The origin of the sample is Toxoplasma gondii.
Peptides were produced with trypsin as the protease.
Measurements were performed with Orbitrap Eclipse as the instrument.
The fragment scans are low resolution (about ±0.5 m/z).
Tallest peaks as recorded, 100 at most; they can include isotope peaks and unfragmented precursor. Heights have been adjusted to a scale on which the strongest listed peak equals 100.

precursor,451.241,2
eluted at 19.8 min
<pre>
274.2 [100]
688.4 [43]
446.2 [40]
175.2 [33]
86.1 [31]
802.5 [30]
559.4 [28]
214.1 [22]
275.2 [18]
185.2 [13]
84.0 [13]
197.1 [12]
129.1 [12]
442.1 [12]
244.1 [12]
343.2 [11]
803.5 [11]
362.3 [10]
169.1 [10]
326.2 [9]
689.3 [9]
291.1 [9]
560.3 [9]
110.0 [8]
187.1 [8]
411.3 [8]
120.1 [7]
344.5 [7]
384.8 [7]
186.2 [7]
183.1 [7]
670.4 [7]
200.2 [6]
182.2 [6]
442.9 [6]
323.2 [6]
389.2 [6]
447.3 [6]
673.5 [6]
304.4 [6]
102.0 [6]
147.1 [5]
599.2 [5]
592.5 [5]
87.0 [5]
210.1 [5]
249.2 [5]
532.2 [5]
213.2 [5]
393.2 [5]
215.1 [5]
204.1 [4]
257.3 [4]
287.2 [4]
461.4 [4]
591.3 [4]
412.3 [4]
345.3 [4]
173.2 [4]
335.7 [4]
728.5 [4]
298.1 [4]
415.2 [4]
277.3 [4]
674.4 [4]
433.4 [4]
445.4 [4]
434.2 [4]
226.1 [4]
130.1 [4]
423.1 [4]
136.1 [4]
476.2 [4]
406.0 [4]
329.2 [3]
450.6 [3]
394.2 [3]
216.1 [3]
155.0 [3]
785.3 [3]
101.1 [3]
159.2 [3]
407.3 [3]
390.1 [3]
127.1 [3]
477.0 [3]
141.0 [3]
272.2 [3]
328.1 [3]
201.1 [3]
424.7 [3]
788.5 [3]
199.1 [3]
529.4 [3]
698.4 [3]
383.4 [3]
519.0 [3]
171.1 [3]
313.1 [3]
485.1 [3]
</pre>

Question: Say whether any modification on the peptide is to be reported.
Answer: No, none to report.

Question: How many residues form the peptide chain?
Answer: The peptide has 8 residues.

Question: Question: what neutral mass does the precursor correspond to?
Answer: The value is 900.467 Da, the product of (m/z − 1.00728) and 2.

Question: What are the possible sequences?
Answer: VNELGDVR
Assignment confidence: secure
Alternative assignments: n/a

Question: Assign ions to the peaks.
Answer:
immonium L/I 86.1
y1 175.2
b2-NH3 197.1
b2 214.1
y2 274.2
b3-NH3 326.2
b3 343.2
y3 389.2
precursor-H2O²⁺ 442.1
y4 446.2
y4 iso1 447.3
y5 559.4
y5 iso1 560.3
y6-H2O 670.4
y6 688.4
y6 iso1 689.3
y7 802.5
y7 iso1 803.5

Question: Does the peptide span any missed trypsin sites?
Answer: None.

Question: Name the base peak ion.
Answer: The annotation at m/z 274.2 is y2, which stands for the last 2 residues (VR), charge 1+.

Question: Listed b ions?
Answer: b2 and b3.